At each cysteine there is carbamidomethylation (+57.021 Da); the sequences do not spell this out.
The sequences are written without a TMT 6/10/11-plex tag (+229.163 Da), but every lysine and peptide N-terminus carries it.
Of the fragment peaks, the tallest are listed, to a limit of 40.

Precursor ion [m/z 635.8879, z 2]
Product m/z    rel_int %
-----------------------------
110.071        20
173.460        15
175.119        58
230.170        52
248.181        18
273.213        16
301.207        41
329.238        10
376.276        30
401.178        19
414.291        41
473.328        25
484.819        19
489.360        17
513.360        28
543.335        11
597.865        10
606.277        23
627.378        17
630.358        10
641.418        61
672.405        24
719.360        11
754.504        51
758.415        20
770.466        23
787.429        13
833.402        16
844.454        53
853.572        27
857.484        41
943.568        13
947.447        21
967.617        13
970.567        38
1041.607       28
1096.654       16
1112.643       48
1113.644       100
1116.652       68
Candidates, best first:
1. AIVQLVNER	99%
Modifications: only the fixed ones; Chemical formula: C53[13C]4H100N15[15N]O16; Precursor error: +0.4 ppm; Share of listed intensity explained: 47%; Cleavages seen: 8 of 8; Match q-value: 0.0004; Source protein: Platelet-activating factor acetylhydrolase IB subunit alpha1 (PAFAH1B3, Q15102); Residues: 119-127; Measured neutral mass: 1269.761 Da
Annotated peaks: 175.12 = y(1), 230.17 = tag ion, 273.21 = a(1), 301.21 = b(1), 401.18 = y(3)-NH3, 414.29 = b(2), 513.36 = b(3), 627.38 = p-NH3²⁺, 630.36 = y(5), 641.42 = b(4), 754.50 = b(5), 758.42 = y(6), 853.57 = b(6), 857.48 = y(7), 967.62 = b(7), 970.57 = y(8), 1096.65 = b(8)

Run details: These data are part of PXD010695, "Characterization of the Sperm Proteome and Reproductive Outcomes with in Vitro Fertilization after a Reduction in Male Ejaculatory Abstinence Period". The analysed material came from Homo sapiens. Conditions of this sample: material: sperm from semen; clinical group: normal. Protease for the digest: trypsin. Mass spectrometer Orbitrap Fusion, fragmentation HCD.